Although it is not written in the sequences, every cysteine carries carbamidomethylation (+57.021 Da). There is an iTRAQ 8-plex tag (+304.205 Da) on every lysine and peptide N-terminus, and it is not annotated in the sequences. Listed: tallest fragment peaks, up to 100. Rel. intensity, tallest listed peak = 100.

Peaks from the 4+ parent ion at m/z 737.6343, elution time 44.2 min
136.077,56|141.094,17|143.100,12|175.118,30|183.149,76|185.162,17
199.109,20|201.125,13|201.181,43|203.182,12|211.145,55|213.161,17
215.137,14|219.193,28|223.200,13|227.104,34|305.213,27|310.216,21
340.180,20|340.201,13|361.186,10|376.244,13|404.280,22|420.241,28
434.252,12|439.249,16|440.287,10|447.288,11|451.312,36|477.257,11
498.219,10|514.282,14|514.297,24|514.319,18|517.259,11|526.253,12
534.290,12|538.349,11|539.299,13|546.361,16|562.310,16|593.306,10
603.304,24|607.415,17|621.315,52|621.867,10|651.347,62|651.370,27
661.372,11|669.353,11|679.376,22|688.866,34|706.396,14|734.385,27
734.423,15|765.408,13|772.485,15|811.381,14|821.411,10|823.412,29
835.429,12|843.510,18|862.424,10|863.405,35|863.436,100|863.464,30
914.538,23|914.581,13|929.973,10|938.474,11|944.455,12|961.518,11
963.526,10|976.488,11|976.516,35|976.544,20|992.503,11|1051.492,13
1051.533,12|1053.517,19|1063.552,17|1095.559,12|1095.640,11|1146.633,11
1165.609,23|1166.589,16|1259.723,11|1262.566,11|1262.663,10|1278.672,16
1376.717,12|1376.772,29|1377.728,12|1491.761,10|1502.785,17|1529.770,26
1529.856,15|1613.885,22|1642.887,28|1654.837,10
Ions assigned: 451.312 (y1) | 607.415 (y2) | 1095.559 (y7) | 1166.589 (y8) | 1376.717 (y10) | 688.866 (y10(2+)) | 1491.761 (y11) | 1654.837 (y12) | 929.973 (y14(2+)) | 420.241 (b1) | 477.257 (b2) | 534.290 (b3) | 621.315 (b4) | 734.385 (b5) | 863.436 (b6) | 976.516 (b7) | 1146.633 (b9) | 1262.663 (y9-NH3) | 603.304 (b4-H2O) | 706.396 (a5) | 136.077 (Imm-Y) | 305.213 (whole tag) | 1377.728 (y10 isotope)
Sequence: DGGSLEILGFYDPLAGNDSDRK (0.99)
Modifications: only the fixed ones
Formula: C115[13C]14H203N33[15N]2O43
Calculated mass: 2946.5184 Da
Precursor error: -3.5 ppm
Observed mass: 2946.508 Da
Stretches of unproven order: P13-L14, G16-D20

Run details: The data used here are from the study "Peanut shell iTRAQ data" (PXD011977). The sample was prepared from Arachis hypogaea. Conditions of this sample: run type: fraction series; material: shell; extract: high-pH reversed-phase peptide fraction; itraq channels: mixed treatment conditions. The peptides come from proteins digested with trypsin. MS/MS acquired on TripleTOF 5600.